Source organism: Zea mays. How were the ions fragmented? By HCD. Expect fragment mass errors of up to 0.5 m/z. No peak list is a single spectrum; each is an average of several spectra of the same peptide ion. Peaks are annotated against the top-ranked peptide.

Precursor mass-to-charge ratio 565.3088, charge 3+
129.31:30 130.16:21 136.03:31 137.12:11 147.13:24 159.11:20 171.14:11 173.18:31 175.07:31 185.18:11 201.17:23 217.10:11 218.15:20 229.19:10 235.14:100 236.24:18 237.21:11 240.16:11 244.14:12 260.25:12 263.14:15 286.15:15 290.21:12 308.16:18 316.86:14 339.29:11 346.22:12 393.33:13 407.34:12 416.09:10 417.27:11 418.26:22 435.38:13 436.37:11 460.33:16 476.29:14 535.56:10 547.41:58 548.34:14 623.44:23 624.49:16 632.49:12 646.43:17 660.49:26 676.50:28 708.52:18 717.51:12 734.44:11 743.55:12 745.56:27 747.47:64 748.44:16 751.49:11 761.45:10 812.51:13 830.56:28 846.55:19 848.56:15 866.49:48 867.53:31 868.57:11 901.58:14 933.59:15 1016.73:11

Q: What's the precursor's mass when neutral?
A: With 1.00728 as the proton mass, (m/z − 1.00728) × 3 = 1692.905 Da.

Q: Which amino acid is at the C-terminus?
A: K, that is, lysine.

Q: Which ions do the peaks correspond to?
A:
* 147.13 = y1 +K
* 218.15 = y2 +A
* 418.26 = y4 +SL
* 676.50 = y6 +EE
* 747.47 = y7 +A
* 846.55 = y8 +V
* 933.59 = y9 +S
* 171.14 = b2 +GL
* 308.16 = b3 +H
* 476.29 = b5 +PA
* 660.49 = b7 +AI
* 761.45 = b8 +T
* 848.56 = b9 +S
* 290.21 = b3-H2O
* 547.41 = y5 or b6
* 748.44 = y7 isotope

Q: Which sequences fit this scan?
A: GLHPAAITSVAEESLAK
Probability: 0.99